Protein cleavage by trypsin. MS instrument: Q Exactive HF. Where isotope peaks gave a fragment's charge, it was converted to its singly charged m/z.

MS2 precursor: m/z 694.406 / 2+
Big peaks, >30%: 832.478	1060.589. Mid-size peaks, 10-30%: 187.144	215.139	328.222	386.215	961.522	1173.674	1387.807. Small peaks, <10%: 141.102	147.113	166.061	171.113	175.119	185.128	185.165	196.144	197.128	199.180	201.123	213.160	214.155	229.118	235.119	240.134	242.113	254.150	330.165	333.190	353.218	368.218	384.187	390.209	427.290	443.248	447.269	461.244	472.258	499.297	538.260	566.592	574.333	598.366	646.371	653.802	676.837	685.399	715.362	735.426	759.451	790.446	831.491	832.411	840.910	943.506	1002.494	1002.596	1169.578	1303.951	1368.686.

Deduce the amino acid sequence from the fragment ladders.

Taking the precursor at m/z 694.406 with its charge of 2+, we get a neutral mass of 1386.797 Da.

Take water plus a proton (19.018) as the start and read the y series from the C-terminus:
y1 175.119: +156.101 = R
y3 386.215: +211.096 = maybe N + P; order not shown
y4 499.297: +113.082 = L/I
y5 598.366: +99.069 = V
y6 735.426: +137.060 = H
y7 832.478: +97.052 = P
y8 961.522: +129.044 = E
y9 1060.589: +99.067 = V
y10 1173.674: +113.085 = L/I
MH+ exceeds the last y ion by 214.13, corresponding to maybe L/I + T; order not shown

Stepping through the b ions from the N-terminus, beginning from a proton (1.007):
b2 215.139: +214.132 = maybe L/I + T; order not shown
b3 328.222: +113.083 = L/I
b4 427.290: +99.068 = V
b 790.446: +363.156 = an unread stretch
b 1002.596: +212.150 = maybe L/I + V; order not shown
What remains between the final b ion and the whole peptide (MH+, less water)? 367.20 = an unread stretch

Reading, N- to C-terminus: (214.132 Da)LVEPHVL(211.096 Da)R (unresolved stretches are given as masses). Each L may be isoleucine.

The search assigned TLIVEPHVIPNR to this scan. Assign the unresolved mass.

Gap 214.132 -> TL (214.132)
Gap 211.096 -> PN (211.096)
The peptide's calculated mass is 1386.798 Da.

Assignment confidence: 99%
Fragment assignments: y1 at 175.12 | IV-CO internal at 185.17 | a2 at 187.14 | b2-H2O at 197.13 | VE-CO internal at 201.12 | IV internal at 213.16 | b2 at 215.14 | VE internal at 229.12 | PH internal at 235.12 | b3 at 328.22 | y6++ at 368.22 | y3 at 386.22 | b4 at 427.29 | PHVI internal at 447.27 | y8-H2O++ at 472.26 | y4 at 499.30 | y5 at 598.37 | parent-H2O++ at 685.40 | y6 at 735.43 | b7 at 790.45 | y7 at 832.48 | y8-H2O at 943.51 | y8 at 961.52 | b9 at 1002.60 | y9 at 1060.59 | y10 at 1173.67 | parent at 1387.81